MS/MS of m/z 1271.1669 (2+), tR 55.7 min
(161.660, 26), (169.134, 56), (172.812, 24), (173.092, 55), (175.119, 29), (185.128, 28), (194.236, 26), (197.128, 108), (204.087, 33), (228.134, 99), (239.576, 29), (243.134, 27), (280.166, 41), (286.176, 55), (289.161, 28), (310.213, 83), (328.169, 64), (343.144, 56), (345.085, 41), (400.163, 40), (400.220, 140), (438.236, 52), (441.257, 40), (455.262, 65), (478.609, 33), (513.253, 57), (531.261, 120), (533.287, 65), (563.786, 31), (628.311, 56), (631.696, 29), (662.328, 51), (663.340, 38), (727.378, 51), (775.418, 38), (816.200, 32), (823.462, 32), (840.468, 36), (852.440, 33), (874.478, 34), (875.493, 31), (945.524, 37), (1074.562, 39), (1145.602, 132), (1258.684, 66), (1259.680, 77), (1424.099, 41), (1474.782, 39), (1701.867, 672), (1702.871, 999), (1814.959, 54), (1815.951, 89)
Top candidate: TALNMPVIPMNTIAEAVIEMINR, confident, 99%
Modified residues: none
Elemental formula: C110H189N29O33S3
Monoisotopic mass: 2540.3165 Da
Error: +1.1 ppm
Share of listed intensity explained: 83%
Bond coverage: 17 of 22
Taxon: Homo sapiens
Precursor neutral mass: 2540.319 Da
Specificity: one end was not made by the enzyme
Assigned peaks:
m/z 175.119: y1 +R
m/z 289.161: y2 +N
m/z 533.287: y4 +MI
m/z 662.328: y5 +E
m/z 775.418: y6 +I
m/z 874.478: y7 +V
m/z 945.524: y8 +A
m/z 1074.562: y9 +E
m/z 1145.602: y10 +A
m/z 1258.684: y11 +I
m/z 1701.867: y15
m/z 1814.959: y16 +I
m/z 173.092: b2 +TA
m/z 286.176: b3 +L
m/z 400.220: b4 +N
m/z 531.261: b5 +M
m/z 628.311: b6 +P
m/z 727.378: b7 +V
m/z 840.468: b8 +I
m/z 513.253: b5-H2O
m/z 169.134: PV-CO internal
m/z 185.128: AL internal
m/z 197.128: PV internal
m/z 228.134: LN internal
m/z 243.134: IE internal
m/z 310.213: PVI internal
m/z 328.169: MPV internal
m/z 343.144: NMP internal
m/z 441.257: MPVI internal
m/z 1259.680: y11+i
m/z 1702.871: y15+i
m/z 1815.951: y16+i

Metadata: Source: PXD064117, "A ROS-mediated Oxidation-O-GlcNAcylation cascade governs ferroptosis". Source species: Homo sapiens. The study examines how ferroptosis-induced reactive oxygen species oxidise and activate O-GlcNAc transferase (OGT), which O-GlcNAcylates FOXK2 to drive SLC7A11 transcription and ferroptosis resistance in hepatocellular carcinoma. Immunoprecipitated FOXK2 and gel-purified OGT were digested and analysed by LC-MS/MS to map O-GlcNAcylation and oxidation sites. Recorded for this sample: material: gel band of OGT protein; extract: SDS-PAGE in-gel trypsin digest. Peptides were produced with trypsin as the protease. Instrument: Orbitrap Fusion Lumos; fragmentation: HCD.